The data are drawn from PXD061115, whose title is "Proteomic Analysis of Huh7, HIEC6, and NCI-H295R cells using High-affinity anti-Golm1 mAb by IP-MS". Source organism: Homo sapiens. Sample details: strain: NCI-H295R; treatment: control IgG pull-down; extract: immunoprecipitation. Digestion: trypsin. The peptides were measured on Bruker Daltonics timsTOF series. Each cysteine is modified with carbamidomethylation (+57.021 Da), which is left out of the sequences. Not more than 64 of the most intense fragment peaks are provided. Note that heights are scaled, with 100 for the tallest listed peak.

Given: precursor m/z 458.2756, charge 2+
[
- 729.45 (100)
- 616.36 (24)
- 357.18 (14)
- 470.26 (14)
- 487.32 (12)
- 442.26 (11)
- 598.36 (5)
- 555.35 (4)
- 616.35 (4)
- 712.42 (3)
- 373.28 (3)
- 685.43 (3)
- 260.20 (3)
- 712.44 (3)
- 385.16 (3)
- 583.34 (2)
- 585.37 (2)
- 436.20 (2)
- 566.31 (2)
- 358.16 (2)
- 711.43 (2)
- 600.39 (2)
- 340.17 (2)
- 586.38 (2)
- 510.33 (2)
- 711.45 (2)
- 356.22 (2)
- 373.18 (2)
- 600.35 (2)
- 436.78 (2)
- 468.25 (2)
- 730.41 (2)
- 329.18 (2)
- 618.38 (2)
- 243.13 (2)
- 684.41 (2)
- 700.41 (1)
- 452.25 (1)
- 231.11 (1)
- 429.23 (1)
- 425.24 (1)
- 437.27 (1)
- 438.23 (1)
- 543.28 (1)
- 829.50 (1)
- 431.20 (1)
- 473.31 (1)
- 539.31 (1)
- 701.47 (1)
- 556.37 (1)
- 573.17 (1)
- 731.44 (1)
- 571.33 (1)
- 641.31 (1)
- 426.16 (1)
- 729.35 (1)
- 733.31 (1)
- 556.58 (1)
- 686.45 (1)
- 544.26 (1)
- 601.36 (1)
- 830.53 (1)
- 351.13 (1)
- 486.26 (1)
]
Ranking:
#1 SVLENLIK | very high
Elemental formula: C41H74N10O13; Calculated monoisotopic mass: 914.5437 Da; Precursor error: -7.7 ppm; Explained intensity: 66%; Bonds covered: 5 of 7; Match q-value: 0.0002; Source protein: Unconventional myosin-Vb (MYO5B, Q9ULV0); Order not fixed by the main ion series: S1-V2, I7-K8
Annotation:
260.20  y2
356.22  y6-H2O^2
357.18  int. LEN
373.28  y3
429.23  b4
470.26  int. LENL
487.32  y4
598.36  y5-H2O
616.36  y5
711.43  y6-H2O
712.42  y6-NH3
729.45  y6